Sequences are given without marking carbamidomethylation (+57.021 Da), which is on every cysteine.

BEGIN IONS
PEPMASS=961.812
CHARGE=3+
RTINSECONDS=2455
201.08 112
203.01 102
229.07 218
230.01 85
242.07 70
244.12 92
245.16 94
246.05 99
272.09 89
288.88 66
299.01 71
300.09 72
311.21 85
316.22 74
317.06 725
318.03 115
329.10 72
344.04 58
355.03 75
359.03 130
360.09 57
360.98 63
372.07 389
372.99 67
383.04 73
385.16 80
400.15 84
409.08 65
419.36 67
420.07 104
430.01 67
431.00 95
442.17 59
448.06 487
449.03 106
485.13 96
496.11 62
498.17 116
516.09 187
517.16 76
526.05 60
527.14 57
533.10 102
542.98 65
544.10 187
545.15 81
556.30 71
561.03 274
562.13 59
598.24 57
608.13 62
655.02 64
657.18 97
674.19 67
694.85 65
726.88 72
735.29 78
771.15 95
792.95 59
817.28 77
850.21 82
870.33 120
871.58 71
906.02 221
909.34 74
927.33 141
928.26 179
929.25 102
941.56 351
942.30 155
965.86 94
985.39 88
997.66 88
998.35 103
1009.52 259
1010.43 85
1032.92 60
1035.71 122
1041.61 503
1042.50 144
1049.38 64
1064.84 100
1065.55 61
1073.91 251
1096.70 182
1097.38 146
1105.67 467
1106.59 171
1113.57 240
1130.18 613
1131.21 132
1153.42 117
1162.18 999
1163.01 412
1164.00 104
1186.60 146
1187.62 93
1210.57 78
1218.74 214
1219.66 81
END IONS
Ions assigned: y3 +SM[Oxidation]R 409.08, y4 +F 556.30, y5 +T 657.18, y6 +N 771.15, y7 +V 870.33, y8 +D 985.39, y9 +K 1113.57, y12²⁺ +QLD 735.29, y13²⁺ +D 792.95, y15²⁺ +LL 906.02, y16²⁺ +A 941.56, y18²⁺ +SI 1041.61, y19²⁺ +Q 1105.67, y20²⁺ +I 1162.18, y21²⁺ +I 1218.74, b2 +SD 203.01, b3 +N 317.06, b4 +M 448.06, b6 +II 674.19, b11 1186.60, y10-H2O 1210.57, b3-H2O 299.01, b3-NH3 300.09, b4-H2O 430.01, b4-NH3 431.00, b5-NH3 544.10, y17²⁺ or b18-H2O²⁺ 998.35, b4 13C 449.03, b5-NH3 13C 545.15, b11 13C 1187.62
Peptide call: SDNMIIQSIALLDQLDKDVNTFSM[Oxidation]R
Chance of being right: 99%
Formula: C122H203N33O43S2 | Calculated monoisotopic mass: 2882.4154 Da | Explained intensity: 43% | Cleavages seen: 18 of 24

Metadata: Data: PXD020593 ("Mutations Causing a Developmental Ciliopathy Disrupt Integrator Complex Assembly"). Species listed for the study: Drosophila melanogaster and Homo sapiens. Experimental condition: strain: S2. The sample was digested using trypsin. Instrument of acquisition: Orbitrap Fusion. MS2 resolution: low (0.5 m/z tolerance).